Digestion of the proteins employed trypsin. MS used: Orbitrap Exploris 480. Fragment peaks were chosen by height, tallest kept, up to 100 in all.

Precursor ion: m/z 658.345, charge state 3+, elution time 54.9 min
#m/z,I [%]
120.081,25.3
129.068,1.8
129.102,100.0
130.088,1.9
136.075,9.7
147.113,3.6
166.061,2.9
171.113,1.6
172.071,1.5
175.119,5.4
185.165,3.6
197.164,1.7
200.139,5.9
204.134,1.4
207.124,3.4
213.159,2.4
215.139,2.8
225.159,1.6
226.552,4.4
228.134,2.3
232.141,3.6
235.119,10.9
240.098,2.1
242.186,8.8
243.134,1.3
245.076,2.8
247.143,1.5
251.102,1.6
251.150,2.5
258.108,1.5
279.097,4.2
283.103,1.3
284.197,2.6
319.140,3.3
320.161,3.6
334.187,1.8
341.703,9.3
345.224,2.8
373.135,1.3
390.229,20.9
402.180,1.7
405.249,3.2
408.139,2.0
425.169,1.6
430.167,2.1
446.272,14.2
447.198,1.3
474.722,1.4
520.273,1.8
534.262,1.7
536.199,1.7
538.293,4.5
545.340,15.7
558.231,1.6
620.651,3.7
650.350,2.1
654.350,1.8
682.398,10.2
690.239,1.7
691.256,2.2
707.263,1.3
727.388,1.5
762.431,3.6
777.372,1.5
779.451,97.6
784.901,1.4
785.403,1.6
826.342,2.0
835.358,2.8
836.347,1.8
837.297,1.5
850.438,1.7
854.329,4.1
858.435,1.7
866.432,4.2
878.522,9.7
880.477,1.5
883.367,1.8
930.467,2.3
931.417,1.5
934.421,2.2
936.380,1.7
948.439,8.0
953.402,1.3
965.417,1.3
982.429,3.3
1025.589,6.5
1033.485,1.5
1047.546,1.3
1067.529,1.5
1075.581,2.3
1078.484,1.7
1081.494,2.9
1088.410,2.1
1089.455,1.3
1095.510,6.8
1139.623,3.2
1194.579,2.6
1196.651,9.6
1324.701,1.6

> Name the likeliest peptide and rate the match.
IKYDEQGNFVPHVTLGR
Reliability: 0.99

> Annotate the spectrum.
m/z 175.119: y1
m/z 232.141: y2
m/z 345.224: y3
m/z 446.272: y4
m/z 545.340: y5
m/z 682.398: y6
m/z 341.703: y6^2
m/z 779.451: y7
m/z 390.229: y7^2
m/z 878.522: y8
m/z 1025.589: y9
m/z 1139.623: y10
m/z 1196.651: y11
m/z 1324.701: y12
m/z 784.901: y14^2
m/z 866.432: y15^2
m/z 930.467: y16^2
m/z 620.651: y16^3
m/z 242.186: b2
m/z 405.249: b3
m/z 520.273: b4
m/z 777.372: b6
m/z 948.439: b8
m/z 474.722: b8^2
m/z 1095.510: b9
m/z 1194.579: b10
m/z 762.431: y7-NH3
m/z 654.350: y12-NH3^2
m/z 225.159: b2-NH3
m/z 931.417: b8-NH3
m/z 1078.484: b9-NH3
m/z 171.113: LG internal
m/z 172.071: GN internal
m/z 207.124: PH-CO internal
m/z 215.139: TL internal
m/z 235.119: PH internal
m/z 240.098: EQ-H2O internal
m/z 245.076: DE internal
m/z 247.143: FV internal
m/z 251.102: YD-CO internal
m/z 258.108: EQ internal
m/z 279.097: YD internal
m/z 319.140: GNF internal
m/z 334.187: VPH internal
m/z 373.135: DEQ internal
m/z 408.139: YDE internal
m/z 447.198: QGNF internal
m/z 536.199: YDEQ internal
m/z 120.081: immonium F
m/z 136.075: immonium Y
m/z 785.403: y14^2 13C